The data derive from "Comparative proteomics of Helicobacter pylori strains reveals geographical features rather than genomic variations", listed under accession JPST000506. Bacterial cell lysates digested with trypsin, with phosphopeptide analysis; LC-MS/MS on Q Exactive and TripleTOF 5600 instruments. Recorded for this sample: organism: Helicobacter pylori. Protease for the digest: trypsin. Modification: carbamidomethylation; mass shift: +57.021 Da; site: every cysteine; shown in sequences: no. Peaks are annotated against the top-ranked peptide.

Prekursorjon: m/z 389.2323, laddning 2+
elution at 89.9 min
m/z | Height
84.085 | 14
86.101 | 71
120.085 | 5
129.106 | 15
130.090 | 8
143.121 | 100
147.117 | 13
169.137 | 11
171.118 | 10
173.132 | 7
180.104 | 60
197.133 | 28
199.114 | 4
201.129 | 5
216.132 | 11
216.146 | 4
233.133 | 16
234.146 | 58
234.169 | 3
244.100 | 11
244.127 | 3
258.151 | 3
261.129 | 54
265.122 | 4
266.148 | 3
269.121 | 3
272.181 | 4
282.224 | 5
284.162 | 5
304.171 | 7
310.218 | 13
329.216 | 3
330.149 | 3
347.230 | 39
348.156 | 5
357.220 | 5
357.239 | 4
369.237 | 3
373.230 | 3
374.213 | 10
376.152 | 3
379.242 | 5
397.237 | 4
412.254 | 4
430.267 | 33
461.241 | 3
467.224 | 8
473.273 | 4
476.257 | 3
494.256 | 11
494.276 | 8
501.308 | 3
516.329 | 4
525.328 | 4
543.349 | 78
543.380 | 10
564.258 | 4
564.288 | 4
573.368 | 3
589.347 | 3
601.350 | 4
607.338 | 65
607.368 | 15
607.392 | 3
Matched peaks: 234.146 [y2]; 347.230 [y3]; 494.256 [y4]; 607.338 [y5]; 216.132 [y2-18]; 329.216 [y3-18]; 430.267 [y4-64]; 476.257 [y4-18]; 543.349 [y5-64]; 589.347 [y5-18]; 374.213 [internal ILM(ox)]; 461.241 [internal LM(ox)LS]
Top hit: GILM(ox)LSK 99%
Elemental formula: C34H64N8O10S | Theoretical neutral mass: 776.4466 Da | Intensity explained: 34% | Backbone bonds with an ion: 4 of 6 | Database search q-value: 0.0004 | Protein match: Large ribosomal subunit protein bL25 (rplY, P56078)